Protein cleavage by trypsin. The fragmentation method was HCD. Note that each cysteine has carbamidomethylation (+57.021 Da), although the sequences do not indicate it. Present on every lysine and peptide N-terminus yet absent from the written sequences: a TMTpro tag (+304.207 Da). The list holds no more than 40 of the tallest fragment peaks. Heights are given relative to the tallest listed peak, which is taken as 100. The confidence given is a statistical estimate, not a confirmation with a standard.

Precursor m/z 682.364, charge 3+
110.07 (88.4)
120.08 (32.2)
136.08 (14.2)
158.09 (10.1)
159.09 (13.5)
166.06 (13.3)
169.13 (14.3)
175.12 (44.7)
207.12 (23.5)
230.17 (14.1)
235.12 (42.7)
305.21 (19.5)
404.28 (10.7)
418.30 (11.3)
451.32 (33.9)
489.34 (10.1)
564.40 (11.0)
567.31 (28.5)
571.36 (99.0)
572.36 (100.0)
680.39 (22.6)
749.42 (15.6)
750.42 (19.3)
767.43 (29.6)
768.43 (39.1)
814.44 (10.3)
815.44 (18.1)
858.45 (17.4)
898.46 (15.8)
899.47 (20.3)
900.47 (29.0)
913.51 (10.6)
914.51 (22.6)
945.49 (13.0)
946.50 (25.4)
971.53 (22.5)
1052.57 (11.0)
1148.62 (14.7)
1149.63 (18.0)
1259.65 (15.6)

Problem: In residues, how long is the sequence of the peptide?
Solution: Residue count: 15.

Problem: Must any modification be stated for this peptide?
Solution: No modification to report.

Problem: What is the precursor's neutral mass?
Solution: Take the m/z, subtract 1.00728, multiply what remains by 3, and you get 2044.070 Da.

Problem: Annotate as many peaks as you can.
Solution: 175.12: y1, 571.36: y5, 814.44: y7, 913.51: y8, 567.31: b2, 680.39: b3, 767.43: b4, 898.46: b5, 158.09: y1-NH3, 749.42: b4-H2O, 110.07: imm(H), 120.08: imm(F), 305.21: whole tag

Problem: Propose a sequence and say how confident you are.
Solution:
1. FDLSMPHVQDPSLVR: 0.99